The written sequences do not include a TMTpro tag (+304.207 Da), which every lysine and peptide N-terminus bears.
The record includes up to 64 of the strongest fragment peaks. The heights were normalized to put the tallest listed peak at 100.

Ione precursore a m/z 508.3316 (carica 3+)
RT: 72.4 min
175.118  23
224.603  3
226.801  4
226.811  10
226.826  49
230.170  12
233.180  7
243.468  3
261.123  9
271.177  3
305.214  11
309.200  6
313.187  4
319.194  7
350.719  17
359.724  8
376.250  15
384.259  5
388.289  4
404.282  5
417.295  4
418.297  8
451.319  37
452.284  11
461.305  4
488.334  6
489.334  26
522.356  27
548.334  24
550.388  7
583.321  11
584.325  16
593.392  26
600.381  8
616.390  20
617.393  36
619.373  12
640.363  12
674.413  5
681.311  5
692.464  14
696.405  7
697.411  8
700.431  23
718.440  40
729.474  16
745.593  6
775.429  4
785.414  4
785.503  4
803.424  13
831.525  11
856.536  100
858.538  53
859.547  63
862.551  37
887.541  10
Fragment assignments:
451.319  y1 +K
522.356  y2 +A
593.392  y3 +A
692.464  y4 +V
376.250  b1 +A
489.334  b2 +L
617.393  b3 +Q
718.440  b4 +T
831.525  b5 +L
700.431  b4-18
305.214  cleaved tag
Hits:
1) ALQTLVAAK - 0.99
Theoretical neutral mass: 1521.9740 Da | Precursor mass error: -0.6 ppm | Intensity explained: 29% | Precursor neutral mass: 1521.973 Da

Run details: Proteins were cut into peptides with trypsin. The experiment used Orbitrap Fusion Lumos as its mass spectrometer.